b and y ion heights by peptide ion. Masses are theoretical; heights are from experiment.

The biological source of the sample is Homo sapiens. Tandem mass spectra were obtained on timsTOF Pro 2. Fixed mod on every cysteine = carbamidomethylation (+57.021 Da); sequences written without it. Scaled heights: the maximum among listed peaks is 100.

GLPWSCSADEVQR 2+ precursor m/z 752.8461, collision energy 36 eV
268.166 (19) (b3)
303.178 (19) (y2)
402.246 (13) (y3)
454.245 (22) (b4)
531.289 (34) (y4)
541.277 (22) (b5)
646.315 (72) (y5)
701.308 (13) (b6)
717.353 (33) (y6)
788.340 (10) (b7)
804.385 (78) (y7)
964.415 (62) (y8)
974.404 (10) (b9)
1051.447 (100) (y9)
1237.527 (20) (y10)
1330.573 (8) (b12)
1334.579 (12) (y11)

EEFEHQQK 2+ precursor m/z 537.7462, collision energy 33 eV
259.092 (63) (b2)
403.230 (46) (y3)
535.203 (48) (b4)
540.289 (58) (y4)
669.331 (74) (y5)
672.262 (16) (b5)
800.321 (39) (b6)
816.400 (100) (y6)
928.380 (25) (b7)
945.442 (46) (y7)

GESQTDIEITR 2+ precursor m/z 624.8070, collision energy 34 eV
274.103 (73) (b3)
276.167 (75) (y2)
389.251 (56) (y3)
402.162 (82) (b4)
503.210 (62) (b5)
518.293 (89) (y4)
618.237 (78) (b6)
631.377 (100) (y5)
731.321 (68) (b7)
746.404 (85) (y6)
847.452 (66) (y7)
975.511 (72) (y8)
1062.543 (64) (y9)

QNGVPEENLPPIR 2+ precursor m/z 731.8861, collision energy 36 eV
243.109 (76) (b2)
399.199 (87) (b4)
482.309 (49) (y4)
709.436 (49) (y6)
838.478 (24) (y7)
967.521 (53) (y8)
1064.573 (100) (y9)
1163.642 (37) (y10)
1220.663 (71) (y11)

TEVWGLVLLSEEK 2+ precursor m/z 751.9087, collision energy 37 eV
231.098 (100) (b2)
330.166 (31) (b3)
492.230 (56) (y4)
516.245 (40) (b4)
573.267 (40) (b5)
605.314 (27) (y5)
686.351 (63) (b6)
718.398 (15) (y6)
785.419 (34) (b7)
817.467 (43) (y7)
898.503 (24) (b8)
930.551 (14) (y8)
987.572 (45) (y9)
1011.587 (17) (b9)
1173.651 (28) (y10)
1272.720 (28) (y11)

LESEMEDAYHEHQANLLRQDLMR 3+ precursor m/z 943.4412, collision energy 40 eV
459.209 (67) (b4)
679.372 (100) (y11++)
719.292 (44) (b6)
747.902 (98) (y12++)
834.319 (37) (b7)
880.952 (67) (y14++)
962.484 (61) (y15++)
998.003 (61) (y16++)
1120.037 (49) (y18++)
1185.557 (72) (y19++)
1205.478 (72) (b10)
1205.540 (38) (b20++)
1293.595 (52) (y21++)
1334.521 (72) (b11)

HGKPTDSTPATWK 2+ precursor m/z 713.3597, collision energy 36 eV
323.183 (100) (b3)
333.192 (58) (y2)
434.240 (62) (y3)
505.277 (46) (y4)
521.283 (46) (b5)
602.330 (69) (y5)
703.377 (55) (y6)
723.342 (30) (b7)
790.409 (28) (y7)
824.390 (42) (b8)
905.436 (21) (y8)
921.442 (45) (b9)
1006.484 (31) (y9)
1093.527 (41) (b11)
1103.537 (67) (y10)
1231.632 (40) (y11)

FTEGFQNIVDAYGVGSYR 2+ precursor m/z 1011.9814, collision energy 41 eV
482.236 (100) (y4)
581.304 (88) (y5)
710.314 (75) (b6)
872.426 (78) (y8)
937.441 (71) (b8)
1086.521 (34) (y10)
1151.537 (85) (b10)
1199.605 (59) (y11)
1313.648 (95) (y12)

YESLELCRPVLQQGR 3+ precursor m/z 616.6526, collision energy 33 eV
293.113 (22) (b2)
360.199 (27) (y3)
380.145 (26) (b3)
477.286 (30) (y8++)
488.258 (16) (y4)
526.247 (17) (b8++)
557.301 (29) (y9++)
574.774 (32) (b9++)
601.342 (11) (y5)
613.843 (49) (y10++)
622.272 (8) (b5)
678.364 (46) (y11++)
734.906 (17) (y12++)
778.422 (100) (y13++)
797.463 (13) (y7)
842.944 (19) (y14++)

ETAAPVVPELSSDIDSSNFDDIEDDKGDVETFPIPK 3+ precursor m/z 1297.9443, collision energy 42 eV
302.135 (43) (b3)
373.172 (44) (b4)
569.293 (13) (b6)
668.361 (23) (b7)
1298.600 (100) (y23++)
1612.736 (51) (y29++)

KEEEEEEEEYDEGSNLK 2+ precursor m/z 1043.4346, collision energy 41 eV
518.293 (100) (y5)
647.336 (68) (y6)
903.358 (43) (b7)
1054.469 (30) (y9)
1183.511 (92) (y10)